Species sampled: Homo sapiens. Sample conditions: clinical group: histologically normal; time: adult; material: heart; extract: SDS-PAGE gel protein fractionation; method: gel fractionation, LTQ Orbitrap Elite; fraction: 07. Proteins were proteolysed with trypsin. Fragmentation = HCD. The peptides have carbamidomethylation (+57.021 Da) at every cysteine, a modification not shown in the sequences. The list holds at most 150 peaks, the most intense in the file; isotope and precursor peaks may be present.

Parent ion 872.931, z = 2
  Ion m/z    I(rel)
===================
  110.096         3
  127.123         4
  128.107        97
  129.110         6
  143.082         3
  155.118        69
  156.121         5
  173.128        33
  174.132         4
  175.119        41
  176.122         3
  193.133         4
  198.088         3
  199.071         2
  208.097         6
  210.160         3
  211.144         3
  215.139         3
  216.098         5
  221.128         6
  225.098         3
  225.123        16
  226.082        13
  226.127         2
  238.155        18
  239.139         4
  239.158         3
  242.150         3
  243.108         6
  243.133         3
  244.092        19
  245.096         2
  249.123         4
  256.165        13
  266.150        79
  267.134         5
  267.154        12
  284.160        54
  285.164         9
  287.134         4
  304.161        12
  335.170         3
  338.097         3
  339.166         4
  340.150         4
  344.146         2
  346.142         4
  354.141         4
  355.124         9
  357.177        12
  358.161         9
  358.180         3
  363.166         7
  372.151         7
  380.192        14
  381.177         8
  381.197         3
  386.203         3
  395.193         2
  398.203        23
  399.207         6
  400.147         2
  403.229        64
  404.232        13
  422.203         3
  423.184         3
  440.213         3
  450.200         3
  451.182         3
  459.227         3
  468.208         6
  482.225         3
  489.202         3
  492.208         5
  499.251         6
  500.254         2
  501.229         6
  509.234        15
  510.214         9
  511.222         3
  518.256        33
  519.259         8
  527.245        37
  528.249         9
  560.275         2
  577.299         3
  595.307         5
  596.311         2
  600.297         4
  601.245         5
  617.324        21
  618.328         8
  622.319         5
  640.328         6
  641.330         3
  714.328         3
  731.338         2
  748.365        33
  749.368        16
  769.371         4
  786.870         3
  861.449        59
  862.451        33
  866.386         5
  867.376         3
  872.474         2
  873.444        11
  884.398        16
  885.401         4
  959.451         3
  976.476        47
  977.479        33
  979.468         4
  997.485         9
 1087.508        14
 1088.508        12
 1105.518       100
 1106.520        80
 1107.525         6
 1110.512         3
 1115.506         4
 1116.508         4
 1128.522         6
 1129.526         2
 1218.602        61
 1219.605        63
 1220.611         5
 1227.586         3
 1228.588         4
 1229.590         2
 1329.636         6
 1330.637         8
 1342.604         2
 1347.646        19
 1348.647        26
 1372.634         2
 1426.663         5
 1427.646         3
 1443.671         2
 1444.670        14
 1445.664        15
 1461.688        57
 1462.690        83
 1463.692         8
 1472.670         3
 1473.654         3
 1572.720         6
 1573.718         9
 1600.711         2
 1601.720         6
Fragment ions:
- 128.107: a1
- 129.110: a1 M+1
- 175.119: y1
- 176.122: y1 M+1
- 215.139: internal EI-28
- 216.098: internal NE-28
- 225.123: internal EI-18
- 226.082: internal NE-18
- 226.127: internal EI-18 M+1
- 243.108: internal QN
- 243.133: internal EI
- 244.092: internal NE
- 245.096: internal NE M+1
- 256.165: a2
- 266.150: b2-18
- 267.134: b2-17
- 267.154: b2-18 M+1
- 284.160: b2
- 285.164: b2 M+1
- 287.134: y2-17
- 304.161: y2
- 339.166: internal NEI-18
- 340.150: internal IED-18
- 344.146: internal DVE
- 346.142: internal MVD
- 354.141: internal QNE-18
- 357.177: internal NEI
- 358.161: internal IED
- 358.180: internal NEI M+1
- 372.151: internal QNE
- 380.192: b3-18
- 381.177: b3-17
- 381.197: b3-18 M+1
- 386.203: y3-17
- 398.203: b3
- 399.207: b3 M+1
- 403.229: y3
- 404.232: y3 M+1
- 459.227: internal DLMV
- 489.202: internal EDLM
- 499.251: a4
- 500.254: a4 M+1
- 501.229: y4-17
- 509.234: b4-18
- 510.214: b4-17
- 511.222: b4-17 M+1
- 518.256: y4
- 519.259: y4 M+1
- 527.245: b4
- 528.249: b4 M+1
- 600.297: y5-17
- 617.324: y5
- 618.328: y5 M+1
- 622.319: b5-18
- 640.328: b5
- 641.330: b5 M+1
- 748.365: y6
- 749.368: y6 M+1
- 769.371: b6
- 786.870: y13-17^2
- 861.449: y7
- 862.451: y7 M+1
- 866.386: b7-18
- 867.376: b7-17
- 884.398: b7
- 885.401: b7 M+1
- 959.451: y8-17
- 976.476: y8
- 977.479: y8 M+1
- 979.468: b8-18
- 997.485: b8
- 1087.508: y9-18
- 1088.508: y9-18 M+1
- 1105.518: y9
- 1106.520: y9 M+1
- 1107.525: y9 M+2
- 1110.512: b9-18
- 1128.522: b9
- 1129.526: b9 M+1
- 1218.602: y10
- 1219.605: y10 M+1
- 1220.611: y10 M+2
- 1227.586: b10
- 1228.588: b10 M+1
- 1229.590: b10 M+2
- 1329.636: y11-18
- 1330.637: y11-18 M+1
- 1347.646: y11
- 1348.647: y11 M+1
- 1443.671: y12-18
- 1444.670: y12-17
- 1445.664: y12-17 M+1
- 1461.688: y12
- 1462.690: y12 M+1
- 1463.692: y12 M+2
- 1572.720: y13-17
- 1573.718: y13-17 M+1
Best match: [Acetyl]-LQNEIEDLMVDVER
Confidence in the match: near certain
Monoisotopic mass: 1743.8349 Da; Bonds covered: 12 of 13; Precursor neutral mass: 1743.847 Da; Residues whose order the peaks leave open: L1-Q2